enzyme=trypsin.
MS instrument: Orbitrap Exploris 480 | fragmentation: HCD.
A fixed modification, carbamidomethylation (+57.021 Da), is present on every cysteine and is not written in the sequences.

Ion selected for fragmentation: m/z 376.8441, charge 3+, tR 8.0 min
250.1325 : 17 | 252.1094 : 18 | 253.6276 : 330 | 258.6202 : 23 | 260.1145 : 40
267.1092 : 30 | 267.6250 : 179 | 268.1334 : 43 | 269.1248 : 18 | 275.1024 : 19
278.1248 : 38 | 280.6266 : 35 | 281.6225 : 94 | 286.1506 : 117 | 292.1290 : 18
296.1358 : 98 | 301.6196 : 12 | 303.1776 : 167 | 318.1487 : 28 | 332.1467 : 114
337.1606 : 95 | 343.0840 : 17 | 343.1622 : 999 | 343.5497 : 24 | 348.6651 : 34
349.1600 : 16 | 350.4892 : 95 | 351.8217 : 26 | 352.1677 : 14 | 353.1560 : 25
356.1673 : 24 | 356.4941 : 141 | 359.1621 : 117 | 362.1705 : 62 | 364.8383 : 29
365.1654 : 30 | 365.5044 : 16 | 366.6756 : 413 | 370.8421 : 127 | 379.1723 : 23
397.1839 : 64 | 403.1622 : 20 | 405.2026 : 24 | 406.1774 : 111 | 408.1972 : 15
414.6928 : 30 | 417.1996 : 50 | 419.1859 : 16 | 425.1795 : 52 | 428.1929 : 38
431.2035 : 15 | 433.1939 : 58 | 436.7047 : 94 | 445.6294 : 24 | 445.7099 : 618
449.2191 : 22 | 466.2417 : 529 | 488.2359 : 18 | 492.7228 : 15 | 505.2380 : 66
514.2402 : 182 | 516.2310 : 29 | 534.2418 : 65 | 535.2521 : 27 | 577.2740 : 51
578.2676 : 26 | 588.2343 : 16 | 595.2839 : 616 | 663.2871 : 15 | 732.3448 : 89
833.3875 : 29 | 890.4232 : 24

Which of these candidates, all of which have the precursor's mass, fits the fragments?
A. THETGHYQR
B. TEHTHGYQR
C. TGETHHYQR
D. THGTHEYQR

Answer: D, THGTHEYQR. A count of matched b and y ions gives 7 for A, 5 for B, 5 for C and 15 for D.

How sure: 99%
Ions assigned: 258.62 b5-H2O(2+), 267.11 int HE, 267.63 b5(2+), 278.12 b3-H2O, 286.15 y2-NH3, 292.13 int YQ, 296.14 b3, 303.18 y2, 332.15 b6(2+), 343.16 y8(3+), 366.68 y5(2+), 370.84 parent-H2O(3+), 379.17 b4-H2O, 397.18 b4, 408.20 y6-H2O(2+), 417.20 y6(2+), 425.18 int GTHE, 433.19 int HGTH, 436.70 y7-H2O(2+), 445.71 y7(2+), 449.22 y3-NH3, 466.24 y3, 505.24 y8-H2O(2+), 514.24 y8(2+), 516.23 b5-H2O, 534.24 b5, 577.27 y4-H2O, 595.28 y4, 663.29 b6, 732.34 y5, 833.39 y6